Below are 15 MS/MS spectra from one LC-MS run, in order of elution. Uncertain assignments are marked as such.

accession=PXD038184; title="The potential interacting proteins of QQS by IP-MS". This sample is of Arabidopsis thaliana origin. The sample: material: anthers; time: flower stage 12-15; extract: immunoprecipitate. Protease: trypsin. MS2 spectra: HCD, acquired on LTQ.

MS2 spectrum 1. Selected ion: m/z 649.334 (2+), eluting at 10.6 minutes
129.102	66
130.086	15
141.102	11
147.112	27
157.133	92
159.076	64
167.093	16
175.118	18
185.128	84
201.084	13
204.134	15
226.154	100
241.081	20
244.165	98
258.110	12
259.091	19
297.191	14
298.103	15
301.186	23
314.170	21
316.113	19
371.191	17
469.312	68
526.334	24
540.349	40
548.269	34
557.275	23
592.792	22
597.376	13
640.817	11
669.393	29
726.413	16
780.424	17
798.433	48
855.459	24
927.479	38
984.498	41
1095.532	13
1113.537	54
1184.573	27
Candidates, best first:
1. LAEE[Carbamidomethyl]EEAPKPK - low
2. LAE[Carbamidomethyl]EEEAPKPK - very low
Positional isomers that this scan does not fully resolve.
Observed mass: 1296.653 Da
Ion assignments (top candidate):
y1-18: 129.10
y1-17: 130.09
y1: 147.11
a2: 157.13
b2: 185.13
int AE: 201.08
y2-18: 226.15
int EE-18: 241.08
y2: 244.17
int EE: 259.09
int APK: 297.19
int EE[Carbamidomethyl]-18: 298.10
b3: 314.17
int EE[Carbamidomethyl]: 316.11
y4: 469.31
y5: 540.35
y9-18^2+: 548.27
y9^2+: 557.28
y10^2+: 592.79
precursor-17^2+: 640.82
y6: 669.39
y7-18: 780.42
y7: 798.43
y8: 984.50
y9-18: 1095.53
y9: 1113.54
y10: 1184.57

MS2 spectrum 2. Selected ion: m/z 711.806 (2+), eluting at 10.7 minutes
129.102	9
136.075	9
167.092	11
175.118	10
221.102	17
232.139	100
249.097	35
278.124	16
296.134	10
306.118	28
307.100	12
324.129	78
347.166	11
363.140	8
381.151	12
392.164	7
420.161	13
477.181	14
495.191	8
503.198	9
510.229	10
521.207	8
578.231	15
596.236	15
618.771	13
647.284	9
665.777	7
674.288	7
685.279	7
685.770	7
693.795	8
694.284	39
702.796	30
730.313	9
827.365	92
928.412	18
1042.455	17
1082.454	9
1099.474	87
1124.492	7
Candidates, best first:
1. [Carbamidomethyl]-EHGNTPGYYDGR - medium
Observed mass: 1421.597 Da
Ion assignments:
immonium Y: 136.08
y1: 175.12
y2: 232.14
a2: 296.13
b2-18: 306.12
b2: 324.13
y3: 347.17
b3-18: 363.14
b3: 381.15
b4-18: 477.18
b4: 495.19
y4: 510.23
b5-18: 578.23
b5: 596.24
y11^2+: 618.77
precursor-18^2+: 702.80
y6: 730.31
y7: 827.37
y8: 928.41
y9: 1042.46
y10-17: 1082.45
y10: 1099.47

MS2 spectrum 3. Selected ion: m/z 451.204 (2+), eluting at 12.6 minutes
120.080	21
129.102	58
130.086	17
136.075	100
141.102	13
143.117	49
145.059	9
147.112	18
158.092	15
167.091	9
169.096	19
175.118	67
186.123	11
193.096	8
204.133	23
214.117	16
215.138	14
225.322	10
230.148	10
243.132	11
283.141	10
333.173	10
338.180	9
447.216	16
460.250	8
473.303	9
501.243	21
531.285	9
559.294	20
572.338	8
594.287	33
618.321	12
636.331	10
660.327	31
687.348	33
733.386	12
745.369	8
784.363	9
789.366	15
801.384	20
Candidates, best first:
1. SGYFNE[Carbamidomethyl]K - medium
Observed mass: 900.393 Da
Ion assignments:
immonium F: 120.08
y1-18: 129.10
y1-17: 130.09
immonium Y: 136.08
b2: 145.06
y1: 147.11
y2: 333.17
y3: 447.22
y4: 594.29

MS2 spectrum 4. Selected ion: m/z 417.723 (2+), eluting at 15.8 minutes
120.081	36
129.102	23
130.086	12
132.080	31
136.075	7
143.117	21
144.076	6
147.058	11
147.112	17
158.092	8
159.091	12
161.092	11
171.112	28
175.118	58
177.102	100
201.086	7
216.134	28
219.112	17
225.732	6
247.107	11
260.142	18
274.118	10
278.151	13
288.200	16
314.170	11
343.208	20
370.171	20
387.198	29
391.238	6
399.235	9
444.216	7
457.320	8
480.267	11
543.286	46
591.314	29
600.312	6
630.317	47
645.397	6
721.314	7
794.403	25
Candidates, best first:
1. [Carbamidomethyl]-SVAEIMK - low
Observed mass: 833.431 Da
Ion assignments:
y1-18: 129.10
y1-17: 130.09
y1: 147.11
a2: 216.13
y2-18: 260.14
y2: 278.15
y3: 391.24
b4: 444.22
y5: 591.31

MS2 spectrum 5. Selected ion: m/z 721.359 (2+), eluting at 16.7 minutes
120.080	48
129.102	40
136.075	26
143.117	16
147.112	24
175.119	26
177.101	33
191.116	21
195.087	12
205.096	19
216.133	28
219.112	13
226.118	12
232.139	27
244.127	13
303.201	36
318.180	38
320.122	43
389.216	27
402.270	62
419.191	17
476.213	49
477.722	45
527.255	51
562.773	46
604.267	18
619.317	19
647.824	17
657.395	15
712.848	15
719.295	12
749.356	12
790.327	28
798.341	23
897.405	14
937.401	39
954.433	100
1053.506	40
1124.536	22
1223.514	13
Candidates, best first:
1. FGLAVGVH[Carbamidomethyl]NEEGR - medium
Observed mass: 1440.703 Da
Ion assignments:
immonium F: 120.08
y1: 175.12
a2: 177.10
b2: 205.10
y2: 232.14
b3: 318.18
b4: 389.22
y8^2+: 477.72
y9^2+: 527.26
y10^2+: 562.77
y5: 604.27
y11^2+: 619.32
y12^2+: 647.82
precursor-17^2+: 712.85
y6: 798.34
y7: 897.41
y8-17: 937.40
y8: 954.43
y9: 1053.51
y10: 1124.54

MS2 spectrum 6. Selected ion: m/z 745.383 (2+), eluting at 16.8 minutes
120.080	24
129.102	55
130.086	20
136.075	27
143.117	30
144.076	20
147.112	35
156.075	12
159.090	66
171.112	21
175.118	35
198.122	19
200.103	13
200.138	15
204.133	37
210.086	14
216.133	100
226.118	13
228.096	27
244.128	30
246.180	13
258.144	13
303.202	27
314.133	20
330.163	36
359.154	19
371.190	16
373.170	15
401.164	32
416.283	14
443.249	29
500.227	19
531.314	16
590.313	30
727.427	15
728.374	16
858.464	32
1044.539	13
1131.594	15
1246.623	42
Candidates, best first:
1. [Carbamidomethyl]-SVDSSVINNQELK - very low
Observed mass: 1488.751 Da
Ion assignments:
y1-18: 129.10
y1-17: 130.09
y1: 147.11
a2: 216.13
b2-18: 226.12
b2: 244.13
b3: 359.15
int QEL: 371.19
y7: 858.46
y10: 1131.59
y11: 1246.62

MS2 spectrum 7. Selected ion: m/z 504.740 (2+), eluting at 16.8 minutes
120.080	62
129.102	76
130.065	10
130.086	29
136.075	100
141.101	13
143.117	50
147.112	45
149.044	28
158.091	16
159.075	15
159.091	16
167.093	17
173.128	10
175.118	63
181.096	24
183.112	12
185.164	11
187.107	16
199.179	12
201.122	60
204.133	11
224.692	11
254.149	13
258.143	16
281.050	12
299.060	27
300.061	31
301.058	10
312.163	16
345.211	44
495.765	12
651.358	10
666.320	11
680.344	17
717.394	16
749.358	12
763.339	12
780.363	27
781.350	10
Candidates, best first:
1. DLNTD[Carbamidomethyl]AFR - very low
Observed mass: 1007.465 Da
Ion assignments:
immonium F: 120.08
y1-17: 158.09
y1: 175.12
a2: 201.12
y5: 666.32
y6-17: 763.34
y6: 780.36

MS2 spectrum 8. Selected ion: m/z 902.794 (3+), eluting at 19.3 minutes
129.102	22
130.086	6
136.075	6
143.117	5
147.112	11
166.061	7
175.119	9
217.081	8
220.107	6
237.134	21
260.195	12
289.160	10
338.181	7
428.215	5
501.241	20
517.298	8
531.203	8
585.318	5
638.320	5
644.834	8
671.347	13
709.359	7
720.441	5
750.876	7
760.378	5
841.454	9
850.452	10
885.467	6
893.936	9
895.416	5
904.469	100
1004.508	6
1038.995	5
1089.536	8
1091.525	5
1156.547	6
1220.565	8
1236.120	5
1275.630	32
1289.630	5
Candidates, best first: not identified
Observed mass: 2705.360 Da

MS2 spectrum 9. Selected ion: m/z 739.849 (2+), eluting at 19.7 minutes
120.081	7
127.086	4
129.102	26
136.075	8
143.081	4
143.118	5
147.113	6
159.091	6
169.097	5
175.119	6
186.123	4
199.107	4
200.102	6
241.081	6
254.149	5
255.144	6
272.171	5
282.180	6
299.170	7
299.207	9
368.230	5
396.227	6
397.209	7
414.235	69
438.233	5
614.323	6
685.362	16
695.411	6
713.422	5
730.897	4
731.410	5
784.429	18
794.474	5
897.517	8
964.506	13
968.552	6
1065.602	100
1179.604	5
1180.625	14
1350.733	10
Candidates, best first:
1. EEEESGSVEEILK selected as M+1 - low
Observed mass: 1477.683 Da (M+1 peak)
Ion assignments:
y1-18: 129.10
y1: 147.11
b2-18: 241.08
y6-17: 713.42

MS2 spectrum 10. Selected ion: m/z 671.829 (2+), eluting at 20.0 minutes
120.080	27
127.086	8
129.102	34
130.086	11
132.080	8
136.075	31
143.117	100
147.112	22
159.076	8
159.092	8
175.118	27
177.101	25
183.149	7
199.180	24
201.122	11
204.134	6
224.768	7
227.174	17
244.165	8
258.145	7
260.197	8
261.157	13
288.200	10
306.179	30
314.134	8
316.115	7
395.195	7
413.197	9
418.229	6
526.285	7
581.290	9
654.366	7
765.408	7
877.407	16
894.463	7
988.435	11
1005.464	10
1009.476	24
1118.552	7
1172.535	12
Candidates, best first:
1. [Carbamidomethyl]-LYDEALYEAAK - fairly high
Monoisotopic mass: 1341.6452 Da; Bond coverage: 6 of 10; Observed mass: 1341.643 Da
Ion assignments:
y1-18: 129.10
y1-17: 130.09
immonium Y: 136.08
a1: 143.12
y1: 147.11
y2-17: 201.12
a2: 306.18
int DEA: 316.12
y4: 418.23
y5: 581.29
y7: 765.41
y9: 1009.48
y10: 1172.54

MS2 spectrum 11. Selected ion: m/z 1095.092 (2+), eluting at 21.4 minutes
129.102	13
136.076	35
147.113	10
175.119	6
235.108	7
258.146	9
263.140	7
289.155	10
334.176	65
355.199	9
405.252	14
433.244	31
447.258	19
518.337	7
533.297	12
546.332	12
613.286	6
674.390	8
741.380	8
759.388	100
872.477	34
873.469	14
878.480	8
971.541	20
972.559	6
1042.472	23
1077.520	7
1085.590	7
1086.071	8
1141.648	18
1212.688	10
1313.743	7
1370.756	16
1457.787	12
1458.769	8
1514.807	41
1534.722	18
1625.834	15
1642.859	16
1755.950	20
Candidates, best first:
1. VAYVLQGSGTAGIVLPEKEEK selected as M+1 - high
Monoisotopic mass: 2187.1787 Da; Bond coverage: 14 of 20; Observed mass: 2188.169 Da (M+1 peak)
Ion assignments:
y1-18: 129.10
immonium Y: 136.08
y1: 147.11
int AY: 235.11
y2-18: 258.15
int YV: 263.14
b3: 334.18
int PEK: 355.20
a4: 405.25
b4: 433.24
int AYVL: 447.26
a5: 518.34
y4: 533.30
b5: 546.33
int PEKEE: 613.29
b6: 674.39
y6-18: 741.38
y6: 759.39
y7: 872.48
y17^2+: 878.48
y8: 971.54
precursor-18^2+: 1085.59
y10: 1141.65
y11: 1212.69
y12: 1313.74
y13: 1370.76
y14: 1457.79
y15: 1514.81
y16-17: 1625.83
y16: 1642.86
y17: 1755.95

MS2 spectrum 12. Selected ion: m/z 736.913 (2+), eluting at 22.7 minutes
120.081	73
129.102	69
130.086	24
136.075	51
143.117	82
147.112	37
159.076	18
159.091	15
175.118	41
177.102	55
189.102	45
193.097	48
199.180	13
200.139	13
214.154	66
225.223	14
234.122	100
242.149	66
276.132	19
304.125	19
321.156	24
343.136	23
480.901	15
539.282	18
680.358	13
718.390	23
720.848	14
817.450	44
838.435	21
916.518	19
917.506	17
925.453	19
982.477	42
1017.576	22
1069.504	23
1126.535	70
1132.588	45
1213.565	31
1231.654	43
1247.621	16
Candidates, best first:
1. [Carbamidomethyl]-LAVDTVVTNLQSR - very low
Observed mass: 1471.811 Da
Ion assignments:
a1: 143.12
y1: 175.12
a2: 214.15
b2: 242.15
b5-18: 539.28
y6: 718.39
y7: 817.45
y8: 916.52
y9: 1017.58
y10: 1132.59
y11: 1231.65

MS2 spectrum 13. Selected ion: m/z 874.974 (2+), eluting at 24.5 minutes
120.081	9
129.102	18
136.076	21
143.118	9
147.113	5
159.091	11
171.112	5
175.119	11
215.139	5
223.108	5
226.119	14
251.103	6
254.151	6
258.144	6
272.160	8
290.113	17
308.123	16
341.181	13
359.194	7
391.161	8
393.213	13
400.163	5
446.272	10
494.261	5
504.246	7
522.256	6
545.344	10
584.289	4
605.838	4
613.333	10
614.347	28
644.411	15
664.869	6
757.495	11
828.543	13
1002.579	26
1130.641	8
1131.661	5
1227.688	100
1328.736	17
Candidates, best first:
1. YSGLTPQC[Propionamide]AIVVATVR - medium
Observed mass: 1747.933 Da
Ion assignments:
immonium Y: 136.08
int GL-28: 143.12
int GL: 171.11
y1: 175.12
int LT: 215.14
a2: 223.11
int PQ: 226.12
b2: 251.10
int GLT-18: 254.15
int SGL: 258.14
int GLT: 272.16
b3-18: 290.11
b3: 308.12
int SGLT: 359.19
int PQC[Propionamide]: 400.16
y4: 446.27
a5: 494.26
b5-18: 504.25
b5: 522.26
y5: 545.34
int PQC[Propionamide]AI: 584.29
y11-17^2+: 605.84
y11^2+: 614.35
y6: 644.41
y12^2+: 664.87
y7: 757.50
y9: 1002.58
y10: 1130.64
y11: 1227.69
y12: 1328.74

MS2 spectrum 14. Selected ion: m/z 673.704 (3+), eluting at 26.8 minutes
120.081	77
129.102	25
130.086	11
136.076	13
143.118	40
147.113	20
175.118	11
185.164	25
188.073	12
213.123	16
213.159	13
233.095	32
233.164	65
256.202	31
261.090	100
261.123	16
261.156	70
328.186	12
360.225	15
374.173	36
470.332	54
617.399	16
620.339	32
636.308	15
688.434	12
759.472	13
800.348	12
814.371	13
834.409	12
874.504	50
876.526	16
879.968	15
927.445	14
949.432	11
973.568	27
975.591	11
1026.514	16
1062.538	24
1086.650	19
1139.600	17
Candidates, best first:
1. LFVLDYH[Carbamidomethyl]DLLLPYVNK - very low
2. LFVLDYHD[Carbamidomethyl]LLLPYVNK - very low
3. LFVLD[Carbamidomethyl]YHDLLLPYVNK - very low
Positional isomers that this scan does not fully resolve.
Observed mass: 2018.090 Da
Ion assignments (top candidate):
immonium F: 120.08
y1-18: 129.10
y1-17: 130.09
immonium Y: 136.08
y1: 147.11
a2: 233.16
b2: 261.16
int VLD: 328.19
b3: 360.23
y5: 620.34
b14^2+: 879.97
b7-18: 927.45

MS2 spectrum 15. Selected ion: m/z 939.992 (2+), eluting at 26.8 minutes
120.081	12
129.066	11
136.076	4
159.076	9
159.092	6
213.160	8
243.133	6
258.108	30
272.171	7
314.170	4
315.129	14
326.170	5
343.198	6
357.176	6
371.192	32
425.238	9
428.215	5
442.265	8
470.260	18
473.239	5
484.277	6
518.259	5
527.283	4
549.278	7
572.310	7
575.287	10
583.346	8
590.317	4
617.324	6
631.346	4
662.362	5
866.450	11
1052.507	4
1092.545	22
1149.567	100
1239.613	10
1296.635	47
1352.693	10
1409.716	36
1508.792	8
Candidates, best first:
1. GAELVLFPE[Carbamidomethyl]GFIGGYPR - medium
Observed mass: 1877.969 Da
Ion assignments:
immonium F: 120.08
b2: 129.07
immonium Y: 136.08
int LV: 213.16
int EL: 243.13
b3: 258.11
y2: 272.17
int AEL: 314.17
a4: 343.20
b4: 371.19
a5: 442.27
b5: 470.26
y5: 549.28
y10^2+: 575.29
b6: 583.35
y6: 662.36
y8: 866.45
y9: 1052.51
y10: 1149.57
y11: 1296.64
y12: 1409.72
y13: 1508.79